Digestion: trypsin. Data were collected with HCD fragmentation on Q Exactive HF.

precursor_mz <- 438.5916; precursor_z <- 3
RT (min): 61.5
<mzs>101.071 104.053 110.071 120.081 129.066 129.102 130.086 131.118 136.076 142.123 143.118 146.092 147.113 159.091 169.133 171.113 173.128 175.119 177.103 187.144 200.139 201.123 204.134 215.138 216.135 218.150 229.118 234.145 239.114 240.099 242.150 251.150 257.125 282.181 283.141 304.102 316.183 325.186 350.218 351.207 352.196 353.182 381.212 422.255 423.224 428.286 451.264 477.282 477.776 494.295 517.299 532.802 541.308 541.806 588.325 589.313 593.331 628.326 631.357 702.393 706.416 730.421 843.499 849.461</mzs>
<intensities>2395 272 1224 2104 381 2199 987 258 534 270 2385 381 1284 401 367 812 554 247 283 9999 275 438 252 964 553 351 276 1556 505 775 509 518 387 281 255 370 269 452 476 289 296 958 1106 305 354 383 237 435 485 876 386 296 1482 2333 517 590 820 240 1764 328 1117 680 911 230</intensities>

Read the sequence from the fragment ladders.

For precursor m/z 438.5916 and charge 3+: neutral mass 1312.753 Da.

y series, C-terminal end first, starting from the mass of water plus a proton (19.018):
y1 147.113: +128.095 = K
y2 234.145: +87.032 = S
y3 381.212: +147.067 = F
y4 494.295: +113.083 = L/I
y5 631.357: +137.062 = H
y6 730.421: +99.064 = V
y7 843.499: +113.078 = L/I
From the final y ion to the whole peptide (MH+): 470.26 = an unassigned stretch

Together the steps give [470.26]LVHLFSK, with each open stretch written as its mass. Mass does not tell L from I, so L stands for either.

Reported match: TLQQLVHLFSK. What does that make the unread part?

Gap 470.26 -> TLQQ (470.249)
Total: 1312.750 Da calculated, 1312.753 Da from the precursor.

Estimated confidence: 0.99
Fragment matches:
Q immonium	101.071
H immonium	110.071
F immonium	120.081
y1-H2O	129.102
y1-NH3	130.086
y1	147.113
a2	187.144
b2	215.138
y2-H2O	216.135
y2	234.145
LQ internal	242.150
HL internal	251.150
QQ internal	257.125
y5 2+	316.183
b3-H2O	325.186
LVH internal	350.218
y3	381.212
y7 2+	422.255
y8-H2O 2+	477.282
y8-NH3 2+	477.776
y4	494.295
y9-H2O 2+	541.308
y9-NH3 2+	541.806
y5	631.357
y6	730.421
y7	843.499